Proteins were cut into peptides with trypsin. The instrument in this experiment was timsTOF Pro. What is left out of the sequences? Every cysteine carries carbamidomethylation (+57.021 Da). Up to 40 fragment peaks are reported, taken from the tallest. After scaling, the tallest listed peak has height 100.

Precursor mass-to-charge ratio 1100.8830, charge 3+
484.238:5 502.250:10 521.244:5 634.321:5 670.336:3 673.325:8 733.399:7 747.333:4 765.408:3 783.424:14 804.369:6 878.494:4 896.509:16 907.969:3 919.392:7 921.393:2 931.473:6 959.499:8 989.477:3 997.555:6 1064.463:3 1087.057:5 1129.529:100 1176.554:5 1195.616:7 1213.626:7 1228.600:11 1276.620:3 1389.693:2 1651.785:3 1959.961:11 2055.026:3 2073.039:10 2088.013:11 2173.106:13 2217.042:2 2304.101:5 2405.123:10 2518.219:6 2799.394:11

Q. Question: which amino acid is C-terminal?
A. Arginine, written R.

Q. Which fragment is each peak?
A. 673.325 -> y6+; 804.369 -> y7+; 919.392 -> y8+; 1129.529 -> y10+; 1228.600 -> y11+; 1651.785 -> y14+; 2088.013 -> y18+; 2217.042 -> y19+; 2304.101 -> y20+; 2405.123 -> y21+; 2518.219 -> y22+; 2799.394 -> y25+; 502.250 -> b5+; 670.336 -> b7+; 783.424 -> b8+; 896.509 -> b9+; 997.555 -> b10+; 1213.626 -> b12+; 1959.961 -> b18+; 2073.039 -> b19+; 484.238 -> b5-H2O+; 765.408 -> b8-H2O+; 878.494 -> b9-H2O+; 1195.616 -> b12-H2O+; 2055.026 -> b19-H2O+; 521.244 -> int(PIYM[Oxidation]); 733.399 -> int(PIYM[Oxidation]LV); 747.333 -> int(PEPIYM[Oxidation])

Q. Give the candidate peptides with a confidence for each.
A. SITEAPALLTSEPEPIYM[Oxidation]LVPLDMPDANTR
How sure: confident

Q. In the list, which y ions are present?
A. y6, y7, y8, y10, y11, y14, y18, y19, y20, y21, y22 and y25.

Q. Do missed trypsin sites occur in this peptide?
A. Count: 0.

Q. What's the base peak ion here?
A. Ion: y10+. m/z: 1129.529. Corresponds to the last 10 residues (PLDMPDANTR), charge 1+.